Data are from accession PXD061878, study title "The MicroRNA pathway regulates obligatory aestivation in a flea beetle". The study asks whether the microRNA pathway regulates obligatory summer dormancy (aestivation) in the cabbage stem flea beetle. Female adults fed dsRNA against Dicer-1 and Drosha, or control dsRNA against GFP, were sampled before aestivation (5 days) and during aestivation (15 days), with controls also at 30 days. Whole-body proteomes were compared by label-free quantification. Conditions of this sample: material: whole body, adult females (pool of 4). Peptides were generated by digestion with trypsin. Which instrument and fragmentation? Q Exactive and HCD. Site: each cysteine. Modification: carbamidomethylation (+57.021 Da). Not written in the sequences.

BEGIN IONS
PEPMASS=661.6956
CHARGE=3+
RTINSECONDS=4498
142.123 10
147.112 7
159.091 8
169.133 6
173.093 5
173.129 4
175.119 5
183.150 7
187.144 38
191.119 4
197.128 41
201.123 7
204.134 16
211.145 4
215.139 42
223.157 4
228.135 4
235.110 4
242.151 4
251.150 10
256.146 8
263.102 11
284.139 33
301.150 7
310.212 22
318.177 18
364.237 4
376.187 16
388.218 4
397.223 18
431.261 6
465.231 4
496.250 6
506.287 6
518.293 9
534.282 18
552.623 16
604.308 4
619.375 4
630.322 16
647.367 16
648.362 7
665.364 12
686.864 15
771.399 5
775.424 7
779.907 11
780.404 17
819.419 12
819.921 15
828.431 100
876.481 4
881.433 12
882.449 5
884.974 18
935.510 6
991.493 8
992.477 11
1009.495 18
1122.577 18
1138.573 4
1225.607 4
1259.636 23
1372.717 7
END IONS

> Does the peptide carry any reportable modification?
No, none.

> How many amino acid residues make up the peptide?
The peptide has 17 residues.

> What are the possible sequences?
{"ITIPWLHIQTDFSLNGK": "confident, 99%"}

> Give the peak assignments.
147.112 is y1, 159.091 is immonium W, 173.129 is internal SL-CO, 183.150 is internal IP-CO, 187.144 is a2, 197.128 is b2-H2O, 201.123 is internal SL, 204.134 is y2, 211.145 is internal IP, 215.139 is b2, 223.157 is internal LH-CO, 228.135 is internal LN, 235.110 is internal FS, 242.151 is internal IQ, 251.150 is internal LH, 256.146 is internal PW-CO, 263.102 is internal DF, 284.139 is internal PW, 301.150 is y3-NH3, 310.212 is b3-H2O, 318.177 is y3, 364.237 is internal LHI, 397.223 is internal IPW, 431.261 is y4, 496.250 is y9-H2O^2, 518.293 is y5, 534.282 is internal PWLH, 552.623 is y14^3, 630.322 is y11^2, 647.367 is internal PWLHI, 665.364 is y6, 686.864 is y12^2, 771.399 is y13-NH3^2, 775.424 is internal PWLHIQ, 779.907 is y13^2, 780.404 is y13^2 M+1, 819.419 is y14-H2O^2, 819.921 is y14-NH3^2, 828.431 is y14^2, 881.433 is y8, 884.974 is y15^2, 991.493 is y9-H2O, 992.477 is y9-NH3, 1009.495 is y9, 1122.577 is y10, 1259.636 is y11, 1372.717 is y12